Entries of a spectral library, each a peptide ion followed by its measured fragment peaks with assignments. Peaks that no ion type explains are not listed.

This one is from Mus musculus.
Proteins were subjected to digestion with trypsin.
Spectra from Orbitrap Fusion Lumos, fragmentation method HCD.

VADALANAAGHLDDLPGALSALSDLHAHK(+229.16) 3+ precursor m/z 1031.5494
155.0812 8 int PG
171.1125 7 b2
195.0874 11 int GH
209.1032 6 int HA
226.1183 17 int PGA
230.1698 45 cleaved tag
251.1497 9 int HL
258.1079 12 int ADA
266.1243 8 int AGH
286.1394 30 b3
329.1817 9 a4
344.1445 7 int LDD
357.1765 15 b4
361.2188 13 y4++
366.1767 8 int HLD
371.1918 16 int ADAL
376.2754 63 y1
383.1921 6 int DLPG
417.7606 8 y5++
470.2605 7 b5
481.2040 11 int HLDD
513.3344 100 y2
584.3712 67 y3
721.4301 45 y4
726.3775 7 b8
823.4651 28 y14++
834.5131 32 y5
949.5410 16 y6
963.4954 8 b21-H2O++
991.4949 11 b11
1036.5720 38 y7
1149.6569 22 y8
1220.6927 17 y9
1289.7103 7 y10-H2O
1307.7256 29 y10
1334.6322 29 b14
1420.8129 13 y11
1429.7078 7 b15-H2O
1447.7146 29 b15
1548.8669 10 y13
1627.9104 7 y14-H2O
1645.9203 51 y14
Chance of being right: 99%

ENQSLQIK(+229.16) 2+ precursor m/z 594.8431
173.1284 4 int SL-CO
201.1232 3 int SL
216.0979 5 a2
226.0822 36 b2-H2O
230.1701 23 cleaved tag
242.1497 5 int LQ
243.1086 12 int NQ
244.0927 10 b2
311.1713 3 int QSL-H2O
329.1820 6 int QSL
354.1409 14 b3-H2O
355.1250 6 b3-NH3
359.2495 3 y1-NH3
372.1515 7 b3
376.2758 100 y1
441.1730 14 b4-H2O
442.1568 4 b4-NH3
464.2951 5 y6-H2O++
489.3599 81 y2
599.4076 10 y3-H2O
600.3918 38 y3-NH3
617.4183 82 y3
713.4761 3 y4-NH3
730.5023 44 y4
799.5240 4 y5-H2O
800.5074 4 y5-NH3
817.5340 46 y5
928.5658 5 y6-NH3
945.5911 7 y6
Chance of being right: 99%